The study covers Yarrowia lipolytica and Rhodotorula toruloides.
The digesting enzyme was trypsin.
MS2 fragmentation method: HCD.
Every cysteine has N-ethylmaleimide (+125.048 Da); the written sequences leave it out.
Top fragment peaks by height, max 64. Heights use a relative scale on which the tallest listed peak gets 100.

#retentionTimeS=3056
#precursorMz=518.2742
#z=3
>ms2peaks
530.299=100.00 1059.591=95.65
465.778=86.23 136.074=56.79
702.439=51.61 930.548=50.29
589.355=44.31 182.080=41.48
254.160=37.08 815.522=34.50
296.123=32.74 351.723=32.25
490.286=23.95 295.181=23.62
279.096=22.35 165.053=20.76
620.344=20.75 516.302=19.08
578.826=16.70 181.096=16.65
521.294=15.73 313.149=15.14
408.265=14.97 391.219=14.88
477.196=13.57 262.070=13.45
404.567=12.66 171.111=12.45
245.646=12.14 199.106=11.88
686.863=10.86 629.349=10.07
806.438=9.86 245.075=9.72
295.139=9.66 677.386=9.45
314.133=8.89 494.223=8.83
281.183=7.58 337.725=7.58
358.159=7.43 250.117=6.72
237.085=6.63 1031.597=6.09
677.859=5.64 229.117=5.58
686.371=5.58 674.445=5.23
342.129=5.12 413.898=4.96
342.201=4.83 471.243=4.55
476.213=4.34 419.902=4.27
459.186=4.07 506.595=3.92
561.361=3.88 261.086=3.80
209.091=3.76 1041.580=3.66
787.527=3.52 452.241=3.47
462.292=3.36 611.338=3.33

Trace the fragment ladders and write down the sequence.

The precursor sits at m/z 518.2742 with charge 3+, so the neutral mass is 1551.801 Da.

The y series is read from the C-terminus and starts from water plus a proton (19.018):
y1 182.080: +163.062 = Y
y2 296.123: +114.043 = N
y4 494.223: +198.100 = tentatively P + T, order unknown
Last y -> MH+ (whole peptide): 1058.59 = an unassigned stretch

Series: b; read from: N-terminus; start: a proton (1.007):
b2 254.160: +253.153 = tentatively P + R, order unknown
b3 391.219: +137.059 = H
b4 490.286: +99.067 = V
b5 589.355: +99.069 = V
b6 702.439: +113.084 = L/I
b7 815.522: +113.083 = L/I
b8 930.548: +115.026 = D
b9 1059.591: +129.043 = E

What the steps support is [gap 253.153]HVVLLDE[gap 198.100]NY; they leave the rest open. I and L are not distinguished.

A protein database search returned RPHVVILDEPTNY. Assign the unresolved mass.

253.153 Da is RP, whose residues add up to 253.154.
198.100 Da is PT, whose residues add up to 198.100.
The peptide's calculated mass is 1551.805 Da.

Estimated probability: 0.99
Ion assignments:
530.299: b9^2
1059.591: b9
465.778: b8^2
136.074: imm. Y
702.439: b6
930.548: b8
589.355: b5
182.080: y1
254.160: b2
815.522: b7
296.123: y2
351.723: b6^2
490.286: b4
295.181: b5^2
279.096: y2-17
620.344: b11-18^2
578.826: b10^2
181.096: PT-18 internal
521.294: b9-18^2
313.149: PTN internal
408.265: b7^2
391.219: b3
477.196: y4-17
171.111: PT-28 internal
245.646: b4^2
199.106: PT internal
629.349: b11^2
245.075: DE internal
295.139: PTN-18 internal
494.223: y4
358.159: LDE internal
1031.597: a9
677.859: b12-17^2
229.117: LD internal
686.371: b12^2
674.445: a6
342.129: DEP internal
342.201: ILD internal
471.243: ILDE internal
476.213: y4-18
561.361: a5
1041.580: b9-18
787.527: a7
462.292: a4